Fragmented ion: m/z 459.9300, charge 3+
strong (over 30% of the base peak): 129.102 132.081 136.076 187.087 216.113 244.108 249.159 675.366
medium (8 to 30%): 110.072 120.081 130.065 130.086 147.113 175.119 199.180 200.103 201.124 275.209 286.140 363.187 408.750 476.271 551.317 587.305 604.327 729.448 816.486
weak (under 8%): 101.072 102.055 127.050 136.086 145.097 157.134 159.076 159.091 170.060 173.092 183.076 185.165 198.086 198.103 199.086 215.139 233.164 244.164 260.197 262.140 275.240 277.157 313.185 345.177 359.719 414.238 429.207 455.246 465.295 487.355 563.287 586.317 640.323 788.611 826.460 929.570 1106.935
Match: YLGDLSGGQVLKK (almost certain, 99%)
Chemical formula: C62H104N16O19 | Theoretical neutral mass: 1376.7664 Da | Matched intensity: 35% | Backbone bonds with an ion: 7 of 12 | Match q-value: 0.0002 | Observed mass: 1376.768 Da
Matched peaks: 147.113 [y1]; 275.209 [y2]; 487.355 [y4]; 729.448 [y7]; 816.486 [y8]; 408.750 [y8^2]; 929.570 [y9]; 465.295 [y9^2]; 551.317 [y11^2]; 277.157 [b2]; 129.102 [y1-H2O]; 130.086 [y1-NH3]; 249.159 [a2]; 286.140 [internal LGD]; 101.072 [Q immonium]; 136.076 [Y immonium]

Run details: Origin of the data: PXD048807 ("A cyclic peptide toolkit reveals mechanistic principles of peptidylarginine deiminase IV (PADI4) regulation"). organism=Mus musculus. Experimental condition: strain: E14 mouse embryonic stem cells; material: cell lysate; genotype: stable expression of human PADI4; extract: cyclic peptide pull-down. Digestion enzyme: trypsin. MS instrument: Q Exactive | fragmentation: HCD.